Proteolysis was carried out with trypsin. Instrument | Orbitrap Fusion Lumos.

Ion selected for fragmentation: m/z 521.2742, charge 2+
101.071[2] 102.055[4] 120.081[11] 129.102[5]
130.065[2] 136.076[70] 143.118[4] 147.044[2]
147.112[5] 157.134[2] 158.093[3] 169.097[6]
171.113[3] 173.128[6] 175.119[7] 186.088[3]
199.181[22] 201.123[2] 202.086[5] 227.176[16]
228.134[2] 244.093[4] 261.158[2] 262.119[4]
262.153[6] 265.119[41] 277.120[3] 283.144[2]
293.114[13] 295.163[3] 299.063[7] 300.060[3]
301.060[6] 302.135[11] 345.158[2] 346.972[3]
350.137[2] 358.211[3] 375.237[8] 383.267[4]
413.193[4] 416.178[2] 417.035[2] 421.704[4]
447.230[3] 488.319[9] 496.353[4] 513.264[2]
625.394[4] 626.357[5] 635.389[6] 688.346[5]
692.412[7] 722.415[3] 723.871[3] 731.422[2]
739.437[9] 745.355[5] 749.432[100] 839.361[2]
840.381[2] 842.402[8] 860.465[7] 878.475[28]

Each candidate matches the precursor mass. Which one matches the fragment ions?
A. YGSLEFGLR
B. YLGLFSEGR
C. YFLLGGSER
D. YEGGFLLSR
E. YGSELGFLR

D = YEGGFLLSR.

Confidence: 99%
Interpreted peaks:
  102.06 imm. E
  120.08 imm. F
  136.08 imm. Y
  158.09 y1-NH3
  173.13 internal LS-CO
  175.12 y1
  199.18 internal LL-CO
  201.12 internal LS
  227.18 internal LL
  244.09 internal EGG
  262.12 internal GGF
  262.15 y2
  265.12 a2
  293.11 b2
  350.14 b3
  358.21 y3-NH3
  375.24 y3
  488.32 y4
  635.39 y5
  692.41 y6
  731.42 y7-H2O
  749.43 y7
  860.47 y8-H2O
  878.48 y8